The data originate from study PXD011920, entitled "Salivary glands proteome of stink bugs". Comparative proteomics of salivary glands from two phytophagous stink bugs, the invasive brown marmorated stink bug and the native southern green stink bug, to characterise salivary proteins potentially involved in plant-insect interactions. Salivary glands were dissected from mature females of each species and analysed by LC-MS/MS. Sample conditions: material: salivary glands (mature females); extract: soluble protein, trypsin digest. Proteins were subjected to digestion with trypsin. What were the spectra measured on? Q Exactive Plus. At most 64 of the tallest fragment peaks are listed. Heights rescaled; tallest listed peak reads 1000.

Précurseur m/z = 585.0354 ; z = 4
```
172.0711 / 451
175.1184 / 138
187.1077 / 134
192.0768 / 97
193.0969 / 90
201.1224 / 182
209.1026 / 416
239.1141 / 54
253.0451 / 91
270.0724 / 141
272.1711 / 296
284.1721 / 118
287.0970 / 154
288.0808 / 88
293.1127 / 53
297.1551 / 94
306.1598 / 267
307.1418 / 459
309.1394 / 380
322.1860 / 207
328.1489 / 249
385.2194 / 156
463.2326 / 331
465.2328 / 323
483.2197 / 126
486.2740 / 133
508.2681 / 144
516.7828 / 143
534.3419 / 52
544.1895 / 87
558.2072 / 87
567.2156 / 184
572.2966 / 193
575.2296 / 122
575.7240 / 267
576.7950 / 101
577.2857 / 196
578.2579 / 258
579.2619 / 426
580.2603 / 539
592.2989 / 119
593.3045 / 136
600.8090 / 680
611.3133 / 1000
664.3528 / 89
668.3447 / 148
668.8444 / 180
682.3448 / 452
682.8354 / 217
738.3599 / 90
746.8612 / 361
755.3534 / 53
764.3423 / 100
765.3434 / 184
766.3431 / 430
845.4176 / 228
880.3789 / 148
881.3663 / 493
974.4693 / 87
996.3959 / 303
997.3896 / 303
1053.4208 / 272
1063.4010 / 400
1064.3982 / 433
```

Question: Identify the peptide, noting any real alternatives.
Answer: AHIIVHTDQQGYEYAPETHK, near certain

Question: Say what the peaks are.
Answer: 209.1026 b2, 284.1721 y2, 297.1551 y5-H2O^2, 306.1598 y5^2, 322.1860 b3, 328.1489 internal-PET, 385.2194 y3, 508.2681 b9^2, 534.3419 b5, 572.2966 b10^2, 592.2989 b11-NH3^2, 593.3045 y5-H2O, 600.8090 b11^2, 611.3133 y5, 682.3448 y6, 746.8612 b13^2, 845.4176 y7